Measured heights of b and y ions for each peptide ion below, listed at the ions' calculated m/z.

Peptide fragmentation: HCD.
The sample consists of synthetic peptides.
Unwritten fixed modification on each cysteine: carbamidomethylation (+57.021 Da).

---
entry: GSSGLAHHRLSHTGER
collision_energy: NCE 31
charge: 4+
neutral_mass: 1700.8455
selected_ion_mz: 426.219
mz: [145.061, 175.119, 231.619, 300.148, 304.162, 343.664, 361.183, 364.860, 400.206, 410.546, 414.215, 434.225, 462.231, 471.920, 478.257, 490.927, 519.938, 546.786, 548.949, 599.290, 615.316, 620.818, 650.835, 686.322, 707.377, 799.406]
y: [312, 269, 34, 27, 20, 9, 140, 53, 10, 327, 6, 373, 170, 202, 104, 850, 1000, 583, 30, 56, 445, 11, 397, 40, 46, 30]
assignment: ["b2", "y1", "y4^2", "y5^2", "y2", "y6^2", "y3", "y9^3", "y7^2", "y10^3", "b12^3", "y11^3", "y4", "y12^3", "y8^2", "y13^3", "y14^3", "y9^2", "y15^3", "y5", "y10^2", "b12^2", "y11^2", "y6", "y12^2", "y7"]

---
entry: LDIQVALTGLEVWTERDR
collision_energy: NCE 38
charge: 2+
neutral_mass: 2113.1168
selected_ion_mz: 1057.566
mz: [175.119, 229.118, 290.146, 342.202, 470.261, 569.329, 640.366, 773.405, 943.510, 961.485, 1545.802]
y: [1000, 555, 209, 514, 505, 293, 221, 161, 799, 162, 175]
assignment: ["y1", "b2", "y2", "b3", "b4", "b5", "b6", "y13^2", "y16^2", "y7", "y13"]

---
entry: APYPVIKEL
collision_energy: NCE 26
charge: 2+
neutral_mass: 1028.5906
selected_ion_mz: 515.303
mz: [132.102, 169.097, 301.200, 332.160, 349.726, 389.239, 429.213, 431.258, 449.755, 479.784, 502.324, 528.282, 601.392, 641.366, 698.445, 769.461, 861.508, 898.503, 958.561]
y: [30, 366, 4, 294, 191, 128, 14, 298, 64, 258, 81, 26, 78, 63, 1000, 35, 264, 30, 21]
assignment: ["y1", "b2", "y5^2", "b3", "y6^2", "y3", "b4", "y7^2", "b8^2", "y8^2", "y4", "b5", "y5", "b6", "y6", "b7", "y7", "b8", "y8"]

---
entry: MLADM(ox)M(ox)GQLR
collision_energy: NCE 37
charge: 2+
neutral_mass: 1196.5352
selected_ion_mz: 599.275
mz: [175.119, 245.132, 288.203, 310.663, 316.169, 384.181, 416.262, 431.196, 441.694, 473.283, 477.213, 533.755, 620.318, 767.354, 882.381, 953.418, 1066.502]
y: [563, 1000, 281, 41, 155, 160, 113, 57, 88, 725, 35, 36, 432, 213, 271, 550, 66]
assignment: ["y1", "b2", "y2", "y5^2", "b3", "y6^2", "y3", "b4", "y7^2", "y4", "y8^2", "y9^2", "y5", "y6", "y7", "y8", "y9"]

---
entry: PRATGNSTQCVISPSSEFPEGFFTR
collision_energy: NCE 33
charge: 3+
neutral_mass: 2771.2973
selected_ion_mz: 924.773
mz: [175.119, 254.161, 276.167, 423.235, 426.246, 427.214, 457.228, 500.748, 537.243, 586.777, 597.310, 627.325, 643.320, 684.342, 686.836, 700.828, 744.344, 756.367, 785.390, 853.420, 913.449, 1000.489, 1073.479, 1073.497, 1129.531, 1172.548, 1216.563, 1285.632, 1303.595, 1372.664, 1400.648, 1487.680, 1600.764]
y: [176, 53, 60, 101, 53, 83, 163, 55, 506, 203, 153, 336, 73, 74, 77, 149, 77, 124, 179, 1000, 345, 418, 136, 136, 177, 335, 227, 282, 224, 195, 910, 601, 234]
assignment: ["y1", "b2", "y2", "y3", "b4", "y7^2", "b9^2", "y8^2", "b10^2", "b11^2", "b6", "y5", "b12^2", "b7", "b13^2", "y12^2", "y13^2", "y6", "b8", "y7", "b9", "y8", "b10", "b20^2", "y9", "b11", "y10", "b12", "y11", "b13", "y12", "y13", "y14"]

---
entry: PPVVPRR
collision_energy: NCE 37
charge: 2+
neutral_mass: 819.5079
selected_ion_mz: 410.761
mz: [175.119, 294.181, 362.235, 393.250, 428.273, 527.341, 626.410, 723.462]
y: [641, 62, 1000, 80, 294, 182, 167, 299]
assignment: ["y1", "b3", "y6^2", "b4", "y3", "y4", "y5", "y6"]

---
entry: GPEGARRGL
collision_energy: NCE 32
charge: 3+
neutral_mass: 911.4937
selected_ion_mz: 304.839
mz: [132.102, 155.081, 189.123, 284.646, 286.685, 315.196, 345.224, 362.696, 379.717, 428.243]
y: [67, 96, 45, 113, 13, 536, 111, 18, 1000, 90]
assignment: ["y1", "b2", "y2", "b6^2", "y5^2", "y6^2", "y3", "b7^2", "y7^2", "y8^2"]

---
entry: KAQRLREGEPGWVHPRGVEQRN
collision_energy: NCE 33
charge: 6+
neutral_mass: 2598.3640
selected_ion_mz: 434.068
mz: [110.071, 133.061, 200.139, 289.162, 319.174, 328.198, 356.868, 364.860, 389.219, 397.883, 408.227, 417.220, 429.731, 459.909, 470.253, 478.257, 478.916, 503.276, 511.267, 534.799, 546.263, 546.786, 581.313, 583.325, 596.321, 611.836, 633.347, 645.331, 689.360, 702.353, 704.876, 717.871, 766.397]
y: [582, 18, 4, 22, 9, 4, 8, 86, 5, 13, 17, 109, 29, 5, 78, 1000, 14, 8, 39, 50, 23, 353, 5, 4, 129, 110, 7, 6, 24, 28, 32, 37, 6]
assignment: ["H immonium", "y1", "b2", "y2", "y8^3", "b3", "b9^3", "y9^3", "b10^3", "y10^3", "b11^3", "y3", "y7^2", "y11^3", "b12^3", "y8^2", "y12^3", "b13^3", "y13^3", "b9^2", "y4", "y9^2", "b15^3", "b10^2", "y10^2", "b11^2", "b16^3", "y5", "y11^2", "y6", "b12^2", "y12^2", "y13^2"]

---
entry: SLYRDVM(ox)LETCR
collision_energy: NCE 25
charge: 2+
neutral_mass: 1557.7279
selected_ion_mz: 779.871
mz: [175.119, 201.123, 436.197, 520.288, 565.240, 635.315, 678.324, 924.428, 994.503, 1039.455, 1123.545, 1224.593, 1384.624]
y: [641, 191, 966, 176, 193, 758, 238, 659, 218, 352, 1000, 182, 177]
assignment: ["y1", "b2", "y3", "b4", "y4", "b5", "y5", "y7", "b8", "y8", "b9", "b10", "b11"]

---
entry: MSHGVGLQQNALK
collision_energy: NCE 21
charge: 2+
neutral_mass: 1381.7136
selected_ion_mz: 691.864
mz: [147.113, 260.197, 331.234, 356.139, 413.160, 445.277, 512.229, 562.269, 569.250, 573.336, 582.828, 618.811, 626.344, 682.334, 701.394, 810.393, 814.478, 871.500, 938.451, 970.568, 1027.589, 1052.494, 1123.531, 1236.615]
y: [49, 26, 19, 121, 74, 21, 247, 51, 41, 34, 1000, 42, 112, 127, 65, 29, 28, 266, 27, 56, 213, 20, 28, 48]
assignment: ["y1", "y2", "y3", "b3", "b4", "y4", "b5", "b11^2", "b6", "y5", "y11^2", "b12^2", "y12^2", "b7", "y6", "b8", "y7", "y8", "b9", "y9", "y10", "b10", "b11", "b12"]

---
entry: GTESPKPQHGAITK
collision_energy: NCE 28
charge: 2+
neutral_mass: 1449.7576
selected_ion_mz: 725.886
mz: [248.160, 489.303, 490.288, 538.814, 545.767, 582.330, 602.309, 652.833, 851.473, 962.469, 1076.621, 1203.612]
y: [843, 285, 217, 569, 669, 829, 819, 951, 1000, 334, 657, 376]
assignment: ["y2", "y5", "y9^2", "y10^2", "b11^2", "y11^2", "b12^2", "b13^2", "y8", "b9", "y10", "b12"]

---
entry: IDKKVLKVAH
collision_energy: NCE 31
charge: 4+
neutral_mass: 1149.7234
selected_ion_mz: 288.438
mz: [156.077, 163.595, 227.114, 227.642, 229.118, 284.184, 308.211, 308.880, 326.182, 333.719, 346.554, 357.213, 397.766, 454.277, 461.813, 485.308, 567.361, 584.377, 666.430, 794.525]
y: [1000, 18, 559, 41, 54, 48, 37, 7, 321, 36, 110, 7, 97, 225, 10, 13, 131, 44, 42, 6]
assignment: ["y1", "y3^2", "y2", "y4^2", "b2", "y5^2", "y8^3", "b8^3", "y3", "y6^2", "y9^3", "b3", "y7^2", "y4", "y8^2", "b4", "y5", "b5", "y6", "y7"]

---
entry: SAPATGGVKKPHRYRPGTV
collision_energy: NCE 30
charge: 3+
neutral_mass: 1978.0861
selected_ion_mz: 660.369
mz: [159.076, 256.129, 327.166, 669.891, 719.425, 747.936, 776.447, 826.971, 862.489, 911.016]
y: [194, 113, 66, 107, 78, 198, 713, 973, 526, 1000]
assignment: ["b2", "b3", "b4", "y11^2", "y12^2", "y13^2", "y14^2", "y15^2", "y16^2", "y17^2"]

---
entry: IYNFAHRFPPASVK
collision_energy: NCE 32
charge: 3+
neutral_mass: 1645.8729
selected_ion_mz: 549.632
mz: [147.113, 246.181, 277.155, 333.213, 391.198, 451.266, 451.735, 501.303, 519.796, 525.269, 555.314, 598.356, 609.303, 622.322, 628.849, 657.841, 685.870, 701.357, 745.424, 750.891, 767.402, 901.525, 1038.584, 1109.621]
y: [363, 90, 118, 91, 62, 53, 27, 78, 90, 38, 159, 204, 35, 49, 221, 30, 1000, 76, 106, 31, 954, 53, 97, 55]
assignment: ["y1", "y2", "b2", "y3", "b3", "y8^2", "b7^2", "y5", "y9^2", "b8^2", "y10^2", "y6", "b5", "b10^2", "y11^2", "b11^2", "y12^2", "b12^2", "y7", "b13^2", "y13^2", "y8", "y9", "y10"]